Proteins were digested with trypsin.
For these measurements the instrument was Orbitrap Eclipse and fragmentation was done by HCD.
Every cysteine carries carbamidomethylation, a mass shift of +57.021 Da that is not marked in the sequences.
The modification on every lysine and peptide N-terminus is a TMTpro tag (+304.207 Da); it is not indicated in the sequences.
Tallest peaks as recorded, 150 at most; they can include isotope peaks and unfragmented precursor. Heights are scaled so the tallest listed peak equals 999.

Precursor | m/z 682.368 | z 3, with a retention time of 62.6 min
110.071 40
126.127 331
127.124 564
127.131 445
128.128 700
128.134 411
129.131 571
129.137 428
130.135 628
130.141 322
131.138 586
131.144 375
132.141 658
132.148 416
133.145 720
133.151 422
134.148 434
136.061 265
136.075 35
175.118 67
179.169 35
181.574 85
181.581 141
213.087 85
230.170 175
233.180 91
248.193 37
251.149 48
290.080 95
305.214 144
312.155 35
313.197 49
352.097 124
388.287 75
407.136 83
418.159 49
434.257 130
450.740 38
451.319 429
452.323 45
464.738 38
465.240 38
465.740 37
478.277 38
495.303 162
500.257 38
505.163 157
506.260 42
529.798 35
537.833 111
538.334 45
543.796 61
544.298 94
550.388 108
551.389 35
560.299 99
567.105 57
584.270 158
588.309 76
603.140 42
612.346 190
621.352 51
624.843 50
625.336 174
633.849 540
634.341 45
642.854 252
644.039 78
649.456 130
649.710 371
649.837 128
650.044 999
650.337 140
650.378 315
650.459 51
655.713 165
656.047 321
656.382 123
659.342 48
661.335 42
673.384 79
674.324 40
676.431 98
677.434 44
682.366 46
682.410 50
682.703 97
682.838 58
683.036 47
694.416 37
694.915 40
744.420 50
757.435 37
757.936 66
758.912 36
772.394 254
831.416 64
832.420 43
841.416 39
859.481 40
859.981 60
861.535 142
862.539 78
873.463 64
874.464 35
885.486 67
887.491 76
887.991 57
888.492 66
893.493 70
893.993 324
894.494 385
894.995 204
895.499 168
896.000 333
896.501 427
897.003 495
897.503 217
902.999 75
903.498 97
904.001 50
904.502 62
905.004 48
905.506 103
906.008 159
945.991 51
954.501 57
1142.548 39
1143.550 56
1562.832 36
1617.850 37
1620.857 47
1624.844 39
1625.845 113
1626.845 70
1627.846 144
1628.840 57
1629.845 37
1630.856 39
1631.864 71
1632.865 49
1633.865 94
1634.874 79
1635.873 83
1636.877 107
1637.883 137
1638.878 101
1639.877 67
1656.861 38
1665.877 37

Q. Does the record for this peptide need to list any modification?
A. Yes. Modification(s): phosphorylation on S3.

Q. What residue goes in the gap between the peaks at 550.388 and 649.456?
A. Gap: 99.068 | Match: valine (V) | Residue mass: 99.068

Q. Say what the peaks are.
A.
451.319 y1 +K
550.388 y2 +V
649.456 y3 +V
861.535 y5 +PD
537.833 y7++ +GR
694.416 y10++ +LAE
434.257 b1 +E
757.435 y12-H3PO4++
560.299 b3-H3PO4
673.384 b4-H3PO4
744.420 b5-H3PO4
873.463 b6-H3PO4
543.796 b8-H3PO4++
584.270 b8-NH3++
649.837 b10-H3PO4++
649.710 prec-H3PO4+++
682.366 prec+++
305.214 intact tag
126.127 reporter
127.124 reporter
127.131 reporter
128.128 reporter
128.134 reporter
129.131 reporter
129.137 reporter
130.135 reporter
130.141 reporter
131.138 reporter
131.144 reporter
132.141 reporter
132.148 reporter
133.145 reporter
133.151 reporter
134.148 reporter
452.323 y1 isotope
538.334 y7++ isotope
551.389 y2 isotope
650.337 b10-H3PO4++ isotope
682.703 prec+++ isotope
683.036 prec+++ 2nd isotope
694.915 y10++ isotope
757.936 y12-H3PO4++ isotope
862.539 y5 isotope
874.464 b6-H3PO4 isotope

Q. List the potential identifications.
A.
  EGS[Phospho]LAEGRPDVVK - 0.99

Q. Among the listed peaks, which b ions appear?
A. b1.